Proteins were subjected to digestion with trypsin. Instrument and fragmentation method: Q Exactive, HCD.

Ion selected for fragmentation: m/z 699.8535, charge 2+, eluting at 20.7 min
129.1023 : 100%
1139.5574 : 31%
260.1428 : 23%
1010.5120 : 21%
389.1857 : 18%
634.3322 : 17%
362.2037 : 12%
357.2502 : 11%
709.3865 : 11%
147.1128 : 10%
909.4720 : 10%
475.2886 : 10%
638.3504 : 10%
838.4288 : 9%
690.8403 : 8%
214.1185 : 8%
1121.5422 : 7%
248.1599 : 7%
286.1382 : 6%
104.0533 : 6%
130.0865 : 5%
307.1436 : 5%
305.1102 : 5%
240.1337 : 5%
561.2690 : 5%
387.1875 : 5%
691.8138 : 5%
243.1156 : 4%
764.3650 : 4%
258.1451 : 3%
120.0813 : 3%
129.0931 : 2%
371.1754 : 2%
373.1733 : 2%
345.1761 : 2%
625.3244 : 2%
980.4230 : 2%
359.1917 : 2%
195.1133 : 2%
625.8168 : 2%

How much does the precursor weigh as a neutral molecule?
That works out to 1397.692 Da: (m/z − 1.00728) × 2.

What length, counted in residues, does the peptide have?
12 residues in total.

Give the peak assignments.
104.05: Imm-M, 129.10: y1-H2O, 130.09: y1-NH3, 147.11: y1, 240.13: int(KE-H2O), 243.12: b2-NH3, 248.16: y2, 258.15: int(KE), 260.14: b2, 345.18: y3-NH3, 359.19: int(KET), 362.20: y3, 371.18: b3-H2O, 373.17: int(TAEA), 389.19: b3, 475.29: y4, 561.27: b5, 625.32: y11-H2O²⁺, 625.82: y11-NH3²⁺, 634.33: y11²⁺, 638.35: y5, 690.84: precursor-H2O²⁺, 709.39: y6, 838.43: y7, 909.47: y8, 1010.51: y9, 1121.54: y10-H2O, 1139.56: y10

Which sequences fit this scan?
{"MKETAEAYLNTK": "99%"}

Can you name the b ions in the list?
b2, b3 and b5.

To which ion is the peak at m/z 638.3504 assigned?
The ion y5 gives the peak at m/z 638.3504; it corresponds to the last 5 residues (YLNTK), charge 1+.